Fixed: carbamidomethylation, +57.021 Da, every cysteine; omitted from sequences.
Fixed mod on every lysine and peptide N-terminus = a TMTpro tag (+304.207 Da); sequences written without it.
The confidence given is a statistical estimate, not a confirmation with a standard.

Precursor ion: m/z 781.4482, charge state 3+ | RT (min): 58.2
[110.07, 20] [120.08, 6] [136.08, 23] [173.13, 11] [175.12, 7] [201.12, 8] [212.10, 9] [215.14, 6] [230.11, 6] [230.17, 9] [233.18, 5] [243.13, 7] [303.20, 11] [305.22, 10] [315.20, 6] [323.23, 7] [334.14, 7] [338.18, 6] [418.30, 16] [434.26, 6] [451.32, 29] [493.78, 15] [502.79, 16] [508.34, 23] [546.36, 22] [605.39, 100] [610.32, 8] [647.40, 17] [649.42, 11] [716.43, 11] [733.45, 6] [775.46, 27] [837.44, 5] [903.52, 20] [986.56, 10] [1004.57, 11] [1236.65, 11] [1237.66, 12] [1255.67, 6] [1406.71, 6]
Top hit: LQTQQTYSIELQPGK - 99%
Mods: only the fixed ones | Elemental formula: C92[13C]14H174N22[15N]4O32 | Calculated monoisotopic mass: 2341.3139 Da | Intensity explained: 73% | Cleavages seen: 10 of 14 | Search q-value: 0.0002 | Protein: Beta-mannosidase (MANBA, O00462) | Protein positions: 258-272 | Neutral mass: 2341.323 Da | Order taken from the database: Y7-L11
Peak labels:
Imm-Y	136.08
internal SI-CO	173.13
internal SI	201.12
internal QT-H2O	212.10
internal IE-CO	215.14
internal QT	230.11
internal IE	243.13
y3^2	303.20
whole tag	305.22
b1	418.30
y1	451.32
y2	508.34
b2	546.36
y3	605.39
b3	647.40
y4-NH3	716.43
y4	733.45
b4	775.46
b5	903.52
b6-H2O	986.56
b6	1004.57
b8-H2O	1236.65
b8-H2O isotope	1237.66

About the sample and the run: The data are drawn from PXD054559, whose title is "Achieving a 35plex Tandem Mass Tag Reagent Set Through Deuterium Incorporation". The biological material was derived from Homo sapiens. Cell lysis in 8 M urea/EPPS, reduction (TCEP), alkylation (iodoacetamide), chloroform-methanol precipitation, Lys-C/trypsin digestion, TMTpro/TMTproD labelling with bridge channel, pooling, Sep-Pak desalting; Orbitrap Exploris 480 / Eclipse LC-MS/MS. Sample details: material: cells. Digestion: trypsin. Fragmentation method: HCD.